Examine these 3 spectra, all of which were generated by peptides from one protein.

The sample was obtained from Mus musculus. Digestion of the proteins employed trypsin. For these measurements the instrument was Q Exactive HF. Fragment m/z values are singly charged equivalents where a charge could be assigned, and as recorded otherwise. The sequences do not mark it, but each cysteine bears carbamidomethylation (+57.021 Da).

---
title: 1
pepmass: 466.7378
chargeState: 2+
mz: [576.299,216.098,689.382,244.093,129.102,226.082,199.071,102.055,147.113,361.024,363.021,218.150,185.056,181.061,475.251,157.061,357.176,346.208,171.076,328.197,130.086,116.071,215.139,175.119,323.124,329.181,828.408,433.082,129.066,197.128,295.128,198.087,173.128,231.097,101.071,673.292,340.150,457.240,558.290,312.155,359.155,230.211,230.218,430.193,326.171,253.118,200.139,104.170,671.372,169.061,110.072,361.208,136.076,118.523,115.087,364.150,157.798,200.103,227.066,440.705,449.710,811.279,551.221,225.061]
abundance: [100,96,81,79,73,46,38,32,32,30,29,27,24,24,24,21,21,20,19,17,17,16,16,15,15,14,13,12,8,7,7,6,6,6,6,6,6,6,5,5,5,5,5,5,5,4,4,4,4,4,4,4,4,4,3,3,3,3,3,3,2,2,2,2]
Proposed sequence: NELTEQAK
Reliability: high
Annotation:
147.113: y1
218.150: y2
346.208: y3
475.251: y4
576.299: y5
689.382: y6
244.093: b2
357.176: b3
129.102: y1-H2O
130.086: y1-NH3
200.139: y2-H2O
328.197: y3-H2O
457.240: y4-H2O
558.290: y5-H2O
671.372: y6-H2O
226.082: b2-H2O
227.066: b2-NH3
340.150: b3-NH3
216.098: a2
329.181: a3
197.128: int LT-H2O
200.103: int QA
215.139: int LT
231.097: int TE
359.155: int TEQ
430.193: int TEQA
101.071: immonium Q
102.055: immonium E

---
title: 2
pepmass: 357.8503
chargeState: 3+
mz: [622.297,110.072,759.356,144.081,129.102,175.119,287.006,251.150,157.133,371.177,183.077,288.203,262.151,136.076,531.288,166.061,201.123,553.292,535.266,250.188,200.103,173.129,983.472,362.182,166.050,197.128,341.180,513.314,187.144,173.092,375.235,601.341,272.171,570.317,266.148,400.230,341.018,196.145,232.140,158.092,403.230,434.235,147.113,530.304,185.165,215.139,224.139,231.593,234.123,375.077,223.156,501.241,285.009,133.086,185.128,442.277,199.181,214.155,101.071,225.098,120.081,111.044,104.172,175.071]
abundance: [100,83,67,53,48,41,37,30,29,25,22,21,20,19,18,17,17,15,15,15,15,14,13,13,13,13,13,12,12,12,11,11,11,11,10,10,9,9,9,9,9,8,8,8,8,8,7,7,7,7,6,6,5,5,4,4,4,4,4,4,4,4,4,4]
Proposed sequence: AQIHSCISR
Reliability: high
Annotation:
175.119: y1
262.151: y2
375.235: y3
535.266: y4
622.297: y5
759.356: y6
200.103: b2
158.092: y1-NH3
371.177: y6-H2O++
983.472: y8-NH3
183.077: b2-NH3
101.071: immonium Q
110.072: immonium H

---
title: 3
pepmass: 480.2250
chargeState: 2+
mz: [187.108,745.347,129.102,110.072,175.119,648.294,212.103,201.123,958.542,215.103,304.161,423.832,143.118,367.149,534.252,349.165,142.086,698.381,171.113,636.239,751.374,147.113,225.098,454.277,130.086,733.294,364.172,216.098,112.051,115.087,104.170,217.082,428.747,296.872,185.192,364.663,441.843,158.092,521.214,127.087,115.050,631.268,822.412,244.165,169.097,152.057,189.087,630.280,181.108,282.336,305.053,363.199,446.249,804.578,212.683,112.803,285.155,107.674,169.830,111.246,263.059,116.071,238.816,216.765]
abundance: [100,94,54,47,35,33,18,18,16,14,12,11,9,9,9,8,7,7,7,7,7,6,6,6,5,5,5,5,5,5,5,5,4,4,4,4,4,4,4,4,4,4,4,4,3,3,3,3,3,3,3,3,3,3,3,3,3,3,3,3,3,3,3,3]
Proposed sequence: DVPNTEER
Reliability: high
Annotation:
175.119: y1
304.161: y2
534.252: y4
648.294: y5
745.347: y6
215.103: b2
158.092: y1-NH3
630.280: y5-H2O
631.268: y5-NH3
364.172: y6-H2O++
364.663: y6-NH3++
187.108: a2
212.103: int PN
216.098: int NT

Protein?
Nuclear receptor coactivator 4 (Ncoa4, Q5U4H9).

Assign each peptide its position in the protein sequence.
AQIHSCISR (50-58), NELTEQAK (477-484), DVPNTEER (521-528).

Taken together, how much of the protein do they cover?
They cover 25 of 625 residues (4%).